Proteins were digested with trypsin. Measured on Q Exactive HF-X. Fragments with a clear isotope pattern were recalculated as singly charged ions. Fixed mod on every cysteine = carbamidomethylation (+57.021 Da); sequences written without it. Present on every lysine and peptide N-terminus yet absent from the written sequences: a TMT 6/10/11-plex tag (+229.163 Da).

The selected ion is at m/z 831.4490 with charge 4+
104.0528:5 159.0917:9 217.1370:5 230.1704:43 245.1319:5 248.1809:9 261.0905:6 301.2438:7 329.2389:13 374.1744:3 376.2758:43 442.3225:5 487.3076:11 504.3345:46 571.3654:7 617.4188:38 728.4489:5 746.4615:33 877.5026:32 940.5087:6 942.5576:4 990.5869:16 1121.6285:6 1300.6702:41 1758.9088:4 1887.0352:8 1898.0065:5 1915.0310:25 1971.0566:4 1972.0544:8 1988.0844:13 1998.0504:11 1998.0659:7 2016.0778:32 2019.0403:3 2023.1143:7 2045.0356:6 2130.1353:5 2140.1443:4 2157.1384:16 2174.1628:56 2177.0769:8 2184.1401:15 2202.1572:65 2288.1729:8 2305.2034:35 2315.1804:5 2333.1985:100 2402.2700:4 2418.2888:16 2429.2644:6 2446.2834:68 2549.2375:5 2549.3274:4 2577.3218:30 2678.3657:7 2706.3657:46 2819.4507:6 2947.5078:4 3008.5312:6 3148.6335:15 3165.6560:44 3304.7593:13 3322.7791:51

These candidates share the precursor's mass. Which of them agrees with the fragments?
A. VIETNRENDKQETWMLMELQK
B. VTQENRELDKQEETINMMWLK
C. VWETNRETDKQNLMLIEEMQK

A; VIETNRENDKQETWMLMELQK. Match counts for b and y ions: 22 for A, 3 for B and 5 for C.

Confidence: near certain
Ion assignments: [(104.0528, "imm(M)"), (159.0917, "imm(W)"), (217.1370, "int ML-CO"), (230.1704, "whole tag"), (245.1319, "int ML"), (261.0905, "int ME"), (301.2438, "a1"), (329.2389, "b1"), (374.1744, "int LME"), (376.2758, "y1"), (442.3225, "b2"), (487.3076, "y2-NH3"), (504.3345, "y2"), (571.3654, "b3"), (617.4188, "y3"), (728.4489, "y4-H2O"), (746.4615, "y4"), (877.5026, "y5"), (942.5576, "b6"), (990.5869, "y6"), (1121.6285, "y7"), (1300.6702, "b9"), (1887.0352, "a12"), (1898.0065, "b12-NH3"), (1915.0310, "b12"), (1988.0844, "a13"), (1998.0659, "b13-H2O"), (2016.0778, "b13"), (2023.1143, "y12"), (2174.1628, "a14"), (2184.1401, "b14-H2O"), (2202.1572, "b14"), (2305.2034, "a15"), (2315.1804, "b15-H2O"), (2333.1985, "b15"), (2418.2888, "a16"), (2429.2644, "b16-NH3"), (2446.2834, "b16"), (2549.3274, "a17"), (2577.3218, "b17"), (2678.3657, "a18"), (2706.3657, "b18"), (2819.4507, "b19"), (2947.5078, "b20"), (3322.7791, "p")]